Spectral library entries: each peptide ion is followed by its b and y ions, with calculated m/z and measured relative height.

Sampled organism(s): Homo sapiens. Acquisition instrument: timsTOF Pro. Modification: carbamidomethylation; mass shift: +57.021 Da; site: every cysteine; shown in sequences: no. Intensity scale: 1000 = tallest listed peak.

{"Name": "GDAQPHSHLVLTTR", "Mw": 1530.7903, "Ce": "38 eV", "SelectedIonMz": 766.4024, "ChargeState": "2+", "m_z": [702.4509, 469.2041, 1160.6534, 606.2631, 490.2984, 377.2143, 943.4380, 926.5418, 1042.5065, 1063.6007, 839.5098], "RelativeIntensity": [1000, 992, 679, 672, 664, 618, 573, 557, 527, 489, 420], "annotation": ["y6", "b5", "y10", "b6", "y4", "y3", "b9", "y8", "b10", "y9", "y7"]}

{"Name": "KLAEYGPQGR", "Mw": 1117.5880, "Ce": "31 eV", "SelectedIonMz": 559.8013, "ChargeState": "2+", "m_z": [877.4163, 806.3792, 990.5003, 677.3365, 514.2732, 442.2660, 457.2518, 605.3293, 313.2234, 360.1990, 242.1863, 944.4836, 887.4622, 232.1404, 662.3508, 759.4036], "RelativeIntensity": [1000, 485, 384, 325, 315, 103, 100, 82, 74, 49, 40, 36, 34, 28, 28, 20], "annotation": ["y8", "y7", "y9", "y6", "y5", "b4", "y4", "b5", "b3", "y3", "b2", "b9", "b8", "y2", "b6", "b7"]}

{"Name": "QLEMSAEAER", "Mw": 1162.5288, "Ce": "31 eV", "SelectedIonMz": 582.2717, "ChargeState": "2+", "m_z": [662.3104, 922.3935, 575.2784, 504.2412, 789.3447, 375.1987, 589.2650, 371.1925, 793.3509, 660.3021, 242.1499, 1035.4775], "RelativeIntensity": [1000, 901, 699, 478, 465, 429, 423, 365, 336, 324, 221, 218], "annotation": ["y6", "y8", "y5", "y4", "b7", "y3", "b5", "b3", "y7", "b6", "b2", "y9"]}

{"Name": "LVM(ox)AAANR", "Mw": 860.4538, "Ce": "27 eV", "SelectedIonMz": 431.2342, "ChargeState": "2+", "m_z": [502.2694, 431.2323, 649.3086, 360.1990, 431.2361, 360.1952, 502.2732, 748.3770], "RelativeIntensity": [1000, 707, 535, 429, 404, 348, 318, 298], "annotation": ["b5", "b4", "y6", "y3", "y4", "b3", "y5", "y7"]}

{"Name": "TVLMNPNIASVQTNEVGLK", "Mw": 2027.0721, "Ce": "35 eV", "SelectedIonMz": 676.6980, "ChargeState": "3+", "m_z": [445.2479, 559.2908, 770.3865, 792.4230, 888.4785, 1074.5790, 545.3293, 760.4199, 317.2183, 883.4706, 1145.6161, 659.3723, 656.3436, 735.4016, 987.5469, 1258.7002, 1469.7958], "RelativeIntensity": [1000, 786, 734, 717, 676, 653, 543, 538, 532, 434, 387, 376, 353, 353, 301, 283, 139], "annotation": ["b4", "b5", "b7", "y15²⁺", "y8", "y10", "y5", "y7", "y3", "b8", "y11", "y6", "b6", "y14²⁺", "y9", "y12", "y14"]}

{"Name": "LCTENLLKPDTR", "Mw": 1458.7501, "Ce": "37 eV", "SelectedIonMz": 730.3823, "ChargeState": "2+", "m_z": [274.1220, 488.2463, 731.3392, 616.3413, 1184.5980, 1186.6426, 504.2122, 729.4254, 391.1936, 956.5524, 276.1666, 844.4233, 842.5094, 1085.5950], "RelativeIntensity": [1000, 979, 853, 842, 832, 821, 800, 726, 705, 684, 674, 642, 621, 516], "annotation": ["b2", "y4", "b6", "y5", "b10", "y10", "b4", "y6", "y3", "y8", "y2", "b7", "y7", "y9"]}

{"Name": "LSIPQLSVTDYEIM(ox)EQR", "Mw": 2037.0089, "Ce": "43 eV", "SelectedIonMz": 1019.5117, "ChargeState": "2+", "m_z": [652.4028, 1200.5201, 1099.4724, 692.3396, 838.5033], "RelativeIntensity": [1000, 989, 802, 681, 681], "annotation": ["b6", "y9", "y8", "y5", "b8"]}

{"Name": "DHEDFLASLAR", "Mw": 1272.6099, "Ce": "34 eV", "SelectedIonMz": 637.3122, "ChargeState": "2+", "m_z": [253.0931, 497.1627, 892.4887, 517.3093, 630.3933, 382.1357, 644.2311, 757.3151, 1021.5313, 777.4617], "RelativeIntensity": [1000, 852, 784, 591, 585, 534, 449, 403, 227, 114], "annotation": ["b2", "b4", "y8", "y5", "y6", "b3", "b5", "b6", "y9", "y7"]}

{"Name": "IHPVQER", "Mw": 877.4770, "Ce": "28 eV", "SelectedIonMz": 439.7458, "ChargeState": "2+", "m_z": [628.3413, 531.2885, 432.2201, 251.1503, 765.4002], "RelativeIntensity": [1000, 143, 126, 118, 88], "annotation": ["y5", "y4", "y3", "b2", "y6"]}

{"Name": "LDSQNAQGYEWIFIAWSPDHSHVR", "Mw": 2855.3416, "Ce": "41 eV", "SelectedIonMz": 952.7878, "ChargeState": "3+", "m_z": [560.7678, 596.2863, 629.2889, 1150.0558, 1207.0773, 757.3475, 1372.1360, 558.2518, 847.4169, 977.4323, 934.4490, 1114.5372, 1292.5542, 726.3625, 1120.5283, 940.4656], "RelativeIntensity": [1000, 905, 662, 648, 622, 595, 588, 581, 534, 534, 466, 459, 432, 344, 318, 304], "annotation": ["y9²⁺", "y10²⁺", "b6", "y19²⁺", "y20²⁺", "b7", "y23²⁺", "b5", "y7", "b9", "y8", "y18²⁺", "b11", "y12²⁺", "y9", "y15²⁺"]}

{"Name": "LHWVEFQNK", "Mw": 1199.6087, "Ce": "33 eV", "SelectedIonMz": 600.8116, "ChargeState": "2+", "m_z": [437.2296, 665.3253, 950.4730, 812.4090, 764.3937, 665.3406, 251.1503, 536.2827, 1054.5105, 940.4676], "RelativeIntensity": [1000, 703, 674, 667, 623, 587, 572, 543, 261, 254], "annotation": ["b3", "y5", "y7", "b6", "y6", "b5", "b2", "y4", "b8", "b7"]}

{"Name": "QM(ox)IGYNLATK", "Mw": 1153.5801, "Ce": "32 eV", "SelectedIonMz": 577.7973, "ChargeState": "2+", "m_z": [276.1013, 766.4094, 432.2816, 836.3971, 1026.5288, 319.1976, 609.2701, 709.3879, 879.4935, 546.3246], "RelativeIntensity": [1000, 892, 744, 628, 620, 527, 520, 419, 240, 93], "annotation": ["b2", "y7", "y4", "b7", "y9", "y3", "b5", "y6", "y8", "y5"]}

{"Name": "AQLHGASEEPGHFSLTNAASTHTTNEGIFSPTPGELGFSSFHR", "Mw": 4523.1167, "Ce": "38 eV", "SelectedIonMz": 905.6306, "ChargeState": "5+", "m_z": [568.7778, 759.8704, 419.2037, 716.3544, 959.9557, 1090.5240, 617.3042, 923.4218, 1003.4717, 475.7458, 781.3734, 950.4843, 1209.5773, 667.8280, 1077.4960, 1538.7416, 1122.5250, 837.4002, 794.3792, 633.3104, 780.3787, 1233.6011, 507.2674, 1374.6543, 1431.7015, 1136.5483, 1334.6488, 1079.5269], "RelativeIntensity": [1000, 780, 774, 774, 746, 746, 694, 688, 659, 601, 532, 520, 515, 503, 468, 468, 428, 405, 382, 358, 358, 353, 335, 324, 324, 312, 312, 110], "annotation": ["y10²⁺", "y14²⁺", "y7²⁺", "y13²⁺", "b19²⁺", "y20²⁺", "y11²⁺", "b9", "b20²⁺", "y8²⁺", "b15²⁺", "y8", "y22²⁺", "y12²⁺", "b11", "y29²⁺", "b22²⁺", "y7", "b8", "y5", "y6", "y11", "b5", "y26²⁺", "y13", "y10", "y12", "y9"]}